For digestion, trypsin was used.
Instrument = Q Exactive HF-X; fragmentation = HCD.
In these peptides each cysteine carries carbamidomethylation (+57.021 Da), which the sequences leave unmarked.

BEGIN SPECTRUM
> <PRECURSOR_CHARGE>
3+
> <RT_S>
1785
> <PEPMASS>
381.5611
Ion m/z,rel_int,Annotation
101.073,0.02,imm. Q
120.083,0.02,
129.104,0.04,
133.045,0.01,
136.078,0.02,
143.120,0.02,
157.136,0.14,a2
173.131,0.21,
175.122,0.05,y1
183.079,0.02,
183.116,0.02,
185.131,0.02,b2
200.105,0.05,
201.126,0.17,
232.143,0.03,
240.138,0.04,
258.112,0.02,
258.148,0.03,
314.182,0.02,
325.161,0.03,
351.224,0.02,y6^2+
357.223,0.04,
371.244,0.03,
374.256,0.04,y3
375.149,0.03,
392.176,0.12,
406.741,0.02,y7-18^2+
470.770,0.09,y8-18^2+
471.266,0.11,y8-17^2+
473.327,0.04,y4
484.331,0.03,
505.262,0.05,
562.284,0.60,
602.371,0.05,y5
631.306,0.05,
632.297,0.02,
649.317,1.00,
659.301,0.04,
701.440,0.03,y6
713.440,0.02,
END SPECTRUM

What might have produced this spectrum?
AIQEVEVAKR
Estimated confidence: 99%
Likely co-fragmented peptide: ISGLCGR/2 at m/z 381.70, with b2 201.126, y2 232.143, b3 258.148, y3 392.176, y4 505.262, y5 562.284, y6 649.317